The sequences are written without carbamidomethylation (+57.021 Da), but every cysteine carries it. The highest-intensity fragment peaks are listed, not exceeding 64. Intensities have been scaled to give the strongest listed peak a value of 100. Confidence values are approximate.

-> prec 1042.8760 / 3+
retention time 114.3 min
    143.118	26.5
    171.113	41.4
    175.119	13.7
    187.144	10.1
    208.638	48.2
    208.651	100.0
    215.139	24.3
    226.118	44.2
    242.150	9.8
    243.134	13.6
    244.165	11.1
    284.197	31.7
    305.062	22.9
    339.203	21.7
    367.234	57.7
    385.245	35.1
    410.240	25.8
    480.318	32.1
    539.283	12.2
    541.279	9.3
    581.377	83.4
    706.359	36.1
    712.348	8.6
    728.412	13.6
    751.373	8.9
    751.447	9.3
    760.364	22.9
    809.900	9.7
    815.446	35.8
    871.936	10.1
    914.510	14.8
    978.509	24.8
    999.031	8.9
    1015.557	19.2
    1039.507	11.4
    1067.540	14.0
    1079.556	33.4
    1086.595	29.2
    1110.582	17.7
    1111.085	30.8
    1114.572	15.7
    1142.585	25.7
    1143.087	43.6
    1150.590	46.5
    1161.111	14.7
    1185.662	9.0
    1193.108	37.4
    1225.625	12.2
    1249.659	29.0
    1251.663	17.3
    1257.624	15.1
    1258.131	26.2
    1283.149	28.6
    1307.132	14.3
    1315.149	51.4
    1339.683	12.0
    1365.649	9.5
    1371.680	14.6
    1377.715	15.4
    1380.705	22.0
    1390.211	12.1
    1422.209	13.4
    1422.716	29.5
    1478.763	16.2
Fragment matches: 175.119 y1 +R | 581.377 y5 | 728.412 y6 +M(ox) | 815.446 y7 +S | 978.509 y8 +Y | 1079.556 y9 +T | 1150.590 y10 +A | 1249.659 y11 +V | 1377.715 y12 +Q | 1142.585 y22++ | 1193.108 y23++ +T | 1257.624 y24++ +E | 1315.149 y25++ +D | 1371.680 y26++ +I | 1422.209 y27++ +T | 1478.763 y28++ +L | 171.113 b2 +AV | 284.197 b3 +L | 385.245 b4 +T | 1365.649 b14 | 751.447 y7-CH4SO | 914.510 y8-CH4SO | 1015.557 y9-CH4SO | 1086.595 y10-CH4SO | 1185.662 y11-CH4SO | 1110.582 y22-CH4SO++ | 1161.111 y23-CH4SO++ | 1225.625 y24-CH4SO++ | 1283.149 y25-CH4SO++ | 1339.683 y26-CH4SO++ | 1390.211 y27-CH4SO++ | 367.234 b4-H2O | 480.318 b5-H2O | 143.118 a2 | 187.144 internal LT-CO | 215.139 internal LT | 242.150 internal LQ | 1111.085 y22-CH4SO++ 13C | 1143.087 y22++ 13C | 1258.131 y24++ 13C | 1422.716 y27++ 13C
Peptide: AVLTIDETGTEAAAATVLQVATYSM(ox)PPIVR and a sodium ion in place of a proton (+21.982 Da), position not fixed by the fragments
Assignment confidence: strong
Close rivals: none
Source protein: Alpha-1-antitrypsin 1-4 (Serpina1d, Q00897)

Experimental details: Sample from Mus musculus. The study tests how amyloid pathology in the 5xFAD Alzheimer's disease mouse model changes the cerebrospinal fluid proteome, using an improved CSF collection method. CSF from 7-month-old 5xFAD mice and wild-type littermates (n = 5 each) was analysed by label-free LC-MS/MS with both data-dependent and data-independent acquisition. Sample conditions: material: cerebrospinal fluid. The enzyme used for digestion was trypsin. Fragmentation by HCD; spectra measured on Q Exactive HF.